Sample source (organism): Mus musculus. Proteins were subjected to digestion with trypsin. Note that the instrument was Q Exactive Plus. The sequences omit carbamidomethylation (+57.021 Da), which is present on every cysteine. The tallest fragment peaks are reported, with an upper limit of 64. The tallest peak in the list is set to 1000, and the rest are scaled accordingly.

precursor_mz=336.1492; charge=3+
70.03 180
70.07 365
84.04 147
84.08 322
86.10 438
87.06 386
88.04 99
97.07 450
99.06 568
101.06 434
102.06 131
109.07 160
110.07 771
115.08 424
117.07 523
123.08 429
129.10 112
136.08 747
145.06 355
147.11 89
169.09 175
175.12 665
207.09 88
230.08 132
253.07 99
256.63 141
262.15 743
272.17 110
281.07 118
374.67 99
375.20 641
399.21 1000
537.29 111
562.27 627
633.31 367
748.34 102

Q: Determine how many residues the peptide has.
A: The peptide is 9 residues long.

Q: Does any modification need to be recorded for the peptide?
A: No.

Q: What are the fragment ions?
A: N immonium = 87.06 | D immonium = 88.04 | H immonium = 110.07 | a2+ = 117.07 | Y immonium = 136.08 | b2+ = 145.06 | y1+ = 175.12 | internal ND = 230.08 | y2+ = 262.15 | y6++ = 374.67 | y3+ = 399.21 | y4+ = 562.27 | y5+ = 633.31 | y6+ = 748.34

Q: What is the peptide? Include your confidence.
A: GSNDAYHSR
Chance of being right: 0.99

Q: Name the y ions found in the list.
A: y1, y2, y3, y4, y5 and y6.

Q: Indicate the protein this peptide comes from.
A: Cystatin-C (Cst3, P21460), residues 57 to 65.

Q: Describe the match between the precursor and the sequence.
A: Computed m/z 336.1494, giving -0.6 ppm error.

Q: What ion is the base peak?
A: Assignment for m/z 399.21: y3+, i.e. the last 3 residues (HSR), charge 1+.